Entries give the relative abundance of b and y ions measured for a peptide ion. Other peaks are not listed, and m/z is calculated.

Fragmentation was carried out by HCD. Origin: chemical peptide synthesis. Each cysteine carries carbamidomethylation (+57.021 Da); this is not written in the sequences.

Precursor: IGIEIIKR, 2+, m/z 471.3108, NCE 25
#1 171.113; 140 <b2>
#2 175.119; 110 <y1>
#3 284.197; 100 <b3>
#4 303.214; 90 <y2>
#5 329.716; 90 <y5(2+)>
#6 386.258; 540 <y6(2+)>
#7 413.239; 170 <b4>
#8 414.769; 1000 <y7(2+)>
#9 416.298; 230 <y3>
#10 526.324; 110 <b5>
#11 529.382; 360 <y4>
#12 639.408; 30 <b6>
#13 658.425; 740 <y5>
#14 771.509; 180 <y6>
#15 828.530; 590 <y7>

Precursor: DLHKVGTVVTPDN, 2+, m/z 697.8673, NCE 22
#1 133.061; 20 <y1>
#2 248.088; 20 <y2>
#3 345.140; 1000 <y3>
#4 366.177; 80 <b3>
#5 446.188; 290 <y4>
#6 494.272; 70 <b4>
#7 525.801; 70 <b10(2+)>
#8 545.257; 50 <y5>
#9 574.327; 30 <b11(2+)>
#10 583.812; 190 <y11(2+)>
#11 593.341; 60 <b5>
#12 631.841; 230 <b12(2+)>
#13 640.354; 70 <y12(2+)>
#14 644.325; 20 <y6>
#15 650.362; 20 <b6>
#16 751.410; 20 <b7>
#17 802.394; 20 <y8>
#18 850.478; 70 <b8>
#19 901.463; 30 <y9>
#20 949.547; 160 <b9>
#21 1029.557; 40 <y10>
#22 1050.594; 370 <b10>

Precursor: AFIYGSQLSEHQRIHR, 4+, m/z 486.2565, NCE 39
#1 175.119; 690 <y1>
#2 219.113; 480 <b2>
#3 312.178; 110 <y2>
#4 332.197; 50 <b3>
#5 354.857; 10 <y8(3+)>
#6 355.214; 30 <y5(2+)>
#7 423.744; 330 <y6(2+)>
#8 425.262; 90 <y3>
#9 488.265; 80 <y7(2+)>
#10 531.781; 650 <y8(2+)>
#11 588.323; 550 <y9(2+)>
#12 639.314; 10 <b6>
#13 652.353; 220 <y10(2+)>
#14 695.869; 260 <y11(2+)>
#15 724.379; 1000 <y12(2+)>
#16 805.911; 330 <y13(2+)>
#17 846.481; 20 <y6>
#18 1062.555; 10 <y8>

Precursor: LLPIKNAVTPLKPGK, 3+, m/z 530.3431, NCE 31
#1 147.113; 50 <y1>
#2 204.134; 20 <y2>
#3 227.175; 330 <b2>
#4 301.187; 450 <y3>
#5 320.213; 310 <y6(2+)>
#6 370.737; 120 <y7(2+)>
#7 429.282; 70 <y4>
#8 512.811; 20 <y10(2+)>
#9 542.366; 50 <y5>
#10 576.859; 240 <y11(2+)>
#11 633.401; 50 <y12(2+)>
#12 639.419; 560 <y6>
#13 681.927; 1000 <y13(2+)>
#14 738.469; 30 <y14(2+)>
#15 740.466; 270 <y7>
#16 750.487; 60 <b7>
#17 849.556; 30 <b8>
#18 910.572; 40 <y9>
#19 1024.615; 80 <y10>
#20 1152.710; 20 <y11>